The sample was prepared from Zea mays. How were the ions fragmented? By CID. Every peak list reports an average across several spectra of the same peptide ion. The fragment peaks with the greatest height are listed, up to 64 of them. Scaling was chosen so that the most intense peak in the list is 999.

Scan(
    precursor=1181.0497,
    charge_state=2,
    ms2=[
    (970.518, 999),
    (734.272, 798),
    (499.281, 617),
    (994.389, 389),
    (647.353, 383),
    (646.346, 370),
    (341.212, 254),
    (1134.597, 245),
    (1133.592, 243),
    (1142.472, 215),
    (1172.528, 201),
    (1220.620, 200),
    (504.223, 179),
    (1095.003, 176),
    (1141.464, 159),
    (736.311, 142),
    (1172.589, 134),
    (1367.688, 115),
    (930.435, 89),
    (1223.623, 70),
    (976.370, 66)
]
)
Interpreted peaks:
m/z 341.212: y3
m/z 499.281: y5
m/z 504.223: b5
m/z 646.346: y6
m/z 734.272: b7
m/z 970.518: y9
m/z 976.370: b9-H2O
m/z 994.389: b9
m/z 1133.592: y10
m/z 1134.597: y10 isotope
m/z 1141.464: b10
m/z 1142.472: b10 isotope
m/z 1172.528: p-NH3++
m/z 1220.620: y11
m/z 1367.688: y12
Proposed peptides: {"SSSLEDDPYFSYPNLFSAPKP": "90%"}
Elemental formula: C109H153N23O36; Matched intensity: 84%; Backbone bonds with an ion: 9 of 20; Order not fixed by the main ion series: S1-E5, P8-Y9, P13-L15, S17-A18, P19-P21